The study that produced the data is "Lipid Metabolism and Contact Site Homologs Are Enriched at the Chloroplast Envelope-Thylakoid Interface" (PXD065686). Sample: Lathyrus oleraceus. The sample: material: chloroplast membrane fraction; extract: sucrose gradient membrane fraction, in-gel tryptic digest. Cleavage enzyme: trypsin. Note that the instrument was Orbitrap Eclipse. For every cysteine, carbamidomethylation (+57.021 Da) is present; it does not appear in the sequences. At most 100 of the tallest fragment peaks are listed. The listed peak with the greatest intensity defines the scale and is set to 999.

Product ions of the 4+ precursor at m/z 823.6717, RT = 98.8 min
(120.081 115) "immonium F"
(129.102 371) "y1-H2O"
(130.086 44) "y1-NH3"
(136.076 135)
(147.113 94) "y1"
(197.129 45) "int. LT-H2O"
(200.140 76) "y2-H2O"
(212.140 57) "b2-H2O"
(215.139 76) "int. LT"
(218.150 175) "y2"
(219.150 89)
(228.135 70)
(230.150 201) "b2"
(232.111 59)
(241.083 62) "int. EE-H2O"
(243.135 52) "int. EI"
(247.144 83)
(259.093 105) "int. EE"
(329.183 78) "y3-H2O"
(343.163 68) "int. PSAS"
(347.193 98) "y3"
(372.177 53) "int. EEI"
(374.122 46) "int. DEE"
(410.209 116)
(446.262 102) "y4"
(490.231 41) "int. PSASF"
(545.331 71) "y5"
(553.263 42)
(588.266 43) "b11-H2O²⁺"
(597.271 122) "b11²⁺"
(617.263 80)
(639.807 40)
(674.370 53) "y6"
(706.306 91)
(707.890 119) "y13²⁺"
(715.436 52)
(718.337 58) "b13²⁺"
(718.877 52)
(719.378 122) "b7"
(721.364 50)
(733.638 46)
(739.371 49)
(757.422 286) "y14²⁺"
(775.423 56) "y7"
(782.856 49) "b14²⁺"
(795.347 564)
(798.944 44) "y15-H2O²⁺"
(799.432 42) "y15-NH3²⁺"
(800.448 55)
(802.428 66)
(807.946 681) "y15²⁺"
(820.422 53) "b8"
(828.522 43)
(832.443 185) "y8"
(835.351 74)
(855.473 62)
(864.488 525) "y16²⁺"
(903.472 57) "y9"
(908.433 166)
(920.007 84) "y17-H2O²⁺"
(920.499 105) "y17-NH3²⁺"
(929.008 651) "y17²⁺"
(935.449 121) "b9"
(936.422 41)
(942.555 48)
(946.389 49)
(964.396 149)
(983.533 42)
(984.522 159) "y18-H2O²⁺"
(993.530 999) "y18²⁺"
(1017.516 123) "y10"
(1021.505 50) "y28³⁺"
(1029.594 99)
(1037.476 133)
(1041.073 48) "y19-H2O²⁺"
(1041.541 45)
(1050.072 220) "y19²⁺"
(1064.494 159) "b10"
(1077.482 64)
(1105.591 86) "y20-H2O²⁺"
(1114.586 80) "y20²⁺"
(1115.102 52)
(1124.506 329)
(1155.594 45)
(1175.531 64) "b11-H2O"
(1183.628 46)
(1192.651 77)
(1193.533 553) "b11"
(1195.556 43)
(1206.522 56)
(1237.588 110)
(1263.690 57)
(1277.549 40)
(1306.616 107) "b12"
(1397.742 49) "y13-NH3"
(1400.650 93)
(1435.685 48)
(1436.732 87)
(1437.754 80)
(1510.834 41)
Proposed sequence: TKPSASFTDEEIEELTVRIQNAGTEVVEAK - secure
Mods: none
Chemical formula: C141H231N37O53
Theoretical neutral mass: 3290.6518 Da
Precursor mass error: +1.8 ppm
Precursor neutral mass: 3290.658 Da
Order not shown by the fragments: T1-K2, P3-F7, R18-Q20